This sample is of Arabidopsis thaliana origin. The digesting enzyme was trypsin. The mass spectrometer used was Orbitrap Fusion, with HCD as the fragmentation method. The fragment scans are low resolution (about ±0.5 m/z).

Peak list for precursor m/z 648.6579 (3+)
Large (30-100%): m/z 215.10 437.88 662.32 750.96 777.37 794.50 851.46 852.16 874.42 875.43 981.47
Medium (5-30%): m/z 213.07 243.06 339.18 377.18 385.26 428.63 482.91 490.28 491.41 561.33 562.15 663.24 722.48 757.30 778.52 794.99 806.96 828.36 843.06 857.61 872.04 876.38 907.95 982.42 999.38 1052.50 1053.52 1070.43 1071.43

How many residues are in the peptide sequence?
18 residues.

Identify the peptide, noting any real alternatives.
* ELNSGLRNDAPDTAIAMR | 99%

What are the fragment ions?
{"y_16++": 851.46, "y_8": 874.42, "a_2": 215.10, "y_6": 662.32, "y_8++": 437.88, "b_9-H2O": 981.47, "y_7": 777.37, "y_14++": 750.96, "y_15++": 794.50, "y_8 iso1": 875.43, "b_10-H2O": 1052.50, "y_4": 490.28, "b_10": 1070.43, "y_3": 377.18, "b_9": 999.38, "b_9-H2O iso1": 982.42, "y_5": 561.33, "b_10 iso1": 1071.43, "y_13++": 722.48, "b_3-H2O": 339.18, "y_17++": 907.95, "y_6 iso1": 663.24, "y_7 iso1": 778.52, "b_2": 243.06}

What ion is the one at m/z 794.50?
That peak, m/z 794.50, is y_15++: the last 15 residues (SGLRNDAPDTAIAMR), charge 2+.

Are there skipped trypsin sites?
Missed cleavage count: 1; located after R7.

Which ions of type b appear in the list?
b2, b9 and b10.